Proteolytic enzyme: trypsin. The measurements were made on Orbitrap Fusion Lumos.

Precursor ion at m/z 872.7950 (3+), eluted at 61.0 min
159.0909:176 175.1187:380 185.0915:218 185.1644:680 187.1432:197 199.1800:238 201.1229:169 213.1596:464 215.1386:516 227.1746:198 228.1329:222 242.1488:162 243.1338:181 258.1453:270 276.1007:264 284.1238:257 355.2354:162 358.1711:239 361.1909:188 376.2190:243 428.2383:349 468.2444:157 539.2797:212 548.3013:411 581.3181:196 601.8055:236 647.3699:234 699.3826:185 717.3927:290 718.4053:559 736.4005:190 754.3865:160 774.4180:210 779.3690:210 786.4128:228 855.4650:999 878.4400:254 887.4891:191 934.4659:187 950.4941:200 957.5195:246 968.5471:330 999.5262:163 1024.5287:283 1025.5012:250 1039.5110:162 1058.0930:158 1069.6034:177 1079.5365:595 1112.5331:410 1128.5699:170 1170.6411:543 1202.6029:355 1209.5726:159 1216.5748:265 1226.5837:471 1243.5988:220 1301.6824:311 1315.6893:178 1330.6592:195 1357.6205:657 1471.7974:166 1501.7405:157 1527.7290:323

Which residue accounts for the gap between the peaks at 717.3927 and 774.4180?
The gap comes to 57.0253. The residue that fits is glycine (G), residue mass 57.0215.

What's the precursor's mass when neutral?
2615.363 Da, calculated as (m/z − 1.00728) × 3.

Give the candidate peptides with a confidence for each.
VLNDKFGIEEGLMTTIHAVTATQK (0.99)

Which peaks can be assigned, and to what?
m/z 185.1644: a2+
m/z 187.1432: TI-CO internal
m/z 201.1229: VT internal
m/z 213.1596: b2+
m/z 215.1386: TI internal
m/z 228.1329: LN internal
m/z 243.1338: IE internal
m/z 258.1453: y2-NH3+
m/z 358.1711: NDK internal
m/z 376.2190: y3+
m/z 428.2383: y8++
m/z 548.3013: y5+
m/z 601.8055: b11++
m/z 647.3699: y6+
m/z 699.3826: b6-H2O+
m/z 717.3927: b6+
m/z 718.4053: y7+
m/z 736.4005: y14++
m/z 774.4180: b7+
m/z 855.4650: y8+
m/z 887.4891: b8+
m/z 950.4941: y18++
m/z 968.5471: y9+
m/z 999.5262: b9-NH3+
m/z 1069.6034: y10+
m/z 1128.5699: b10-NH3+
m/z 1170.6411: y11+
m/z 1202.6029: b11+
m/z 1301.6824: y12+
m/z 1315.6893: b12+
m/z 1471.7974: y14+
Further peaks fit a co-eluting peptide: AM[+15.9949]GIMNSFVNDVFER (2+), giving y1+ 175.1187, b3+ 276.1007, y6+ 779.3690, y7+ 878.4400, y8+ 1025.5012, y9+ 1112.5331, y10+ 1226.5837, y11+ 1357.6205, y13+ 1527.7290